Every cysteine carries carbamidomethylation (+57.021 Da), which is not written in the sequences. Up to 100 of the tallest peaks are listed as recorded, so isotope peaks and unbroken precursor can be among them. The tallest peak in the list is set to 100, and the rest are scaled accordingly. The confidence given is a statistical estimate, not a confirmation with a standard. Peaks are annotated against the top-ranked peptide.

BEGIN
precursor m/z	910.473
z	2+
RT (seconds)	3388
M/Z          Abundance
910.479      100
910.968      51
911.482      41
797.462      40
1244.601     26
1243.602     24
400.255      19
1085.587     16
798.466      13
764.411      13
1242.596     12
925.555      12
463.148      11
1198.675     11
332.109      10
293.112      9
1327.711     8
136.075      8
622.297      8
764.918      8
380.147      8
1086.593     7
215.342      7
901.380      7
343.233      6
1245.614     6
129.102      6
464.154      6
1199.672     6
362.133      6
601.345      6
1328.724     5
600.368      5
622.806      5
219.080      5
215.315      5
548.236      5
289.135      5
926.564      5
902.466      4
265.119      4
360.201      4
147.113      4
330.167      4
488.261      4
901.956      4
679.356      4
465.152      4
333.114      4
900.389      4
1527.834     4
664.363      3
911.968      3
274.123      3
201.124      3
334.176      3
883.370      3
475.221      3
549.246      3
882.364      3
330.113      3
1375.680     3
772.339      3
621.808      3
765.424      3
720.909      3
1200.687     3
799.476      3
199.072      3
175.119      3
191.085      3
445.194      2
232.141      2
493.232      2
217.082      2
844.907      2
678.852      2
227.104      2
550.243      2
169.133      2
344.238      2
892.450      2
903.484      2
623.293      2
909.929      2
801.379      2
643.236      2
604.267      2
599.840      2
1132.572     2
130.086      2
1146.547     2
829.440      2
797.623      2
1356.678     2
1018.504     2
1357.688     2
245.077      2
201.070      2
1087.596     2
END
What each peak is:
y1	175.119
y2	232.141
y3	360.201
y4	488.261
y5	601.345
y7	797.462
y8	925.555
y9	1085.587
y10	1198.675
y10^2	599.840
y11	1327.711
y11^2	664.363
y12^2	720.909
y13	1527.834
y13^2	764.411
b2	293.112
b3	380.147
b4	493.232
b3-H2O	362.133
b4-H2O	475.221
b5-H2O	604.267
a2	265.119
p-NH3^2	901.956
p^2	910.479
int. ESL	330.167
Y immonium	136.075
y13^2+i	764.918
y13^2+2i	765.424
y7+i	798.466
y7+2i	799.476
p-NH3^2+i	902.466
y8+i	926.564
y9+i	1086.593
y9+2i	1087.596
y10+i	1199.672
y11+i	1328.724
Candidates, best first: {"YESLELCKPVLQQGR": "99%"}
Modifications: only the fixed ones | Molecular formula: C79H130N22O25S | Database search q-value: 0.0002 | Observed mass: 1818.931 Da

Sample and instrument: Proteolysis was carried out with trypsin. Fragmentation by HCD; spectra measured on Q Exactive HF-X.